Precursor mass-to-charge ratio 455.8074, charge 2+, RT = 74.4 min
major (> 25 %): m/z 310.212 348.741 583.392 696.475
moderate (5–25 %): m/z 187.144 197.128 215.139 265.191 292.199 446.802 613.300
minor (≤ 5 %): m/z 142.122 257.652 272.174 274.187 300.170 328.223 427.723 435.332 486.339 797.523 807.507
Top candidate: ITIPLVVR
Estimated probability: 99%
Elemental formula: C43H79N11O10
Monoisotopic mass: 909.6011 Da
Matched intensity: 91%
Backbone bonds with an ion: 5 of 7
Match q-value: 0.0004
Identified fragments: a2 = 187.144, b2-H2O = 197.128, b2 = 215.139, y2 = 274.187, y5++ = 292.199, b3-H2O = 310.212, b3 = 328.223, y6++ = 348.741, prec-H2O++ = 446.802, y4 = 486.339, y5 = 583.392, y6 = 696.475, y7 = 797.523

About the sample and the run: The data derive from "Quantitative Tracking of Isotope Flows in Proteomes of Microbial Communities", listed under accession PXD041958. Enzyme: trypsin. The fragmentation method was CID, and the measurements were made on LTQ Orbitrap Velos.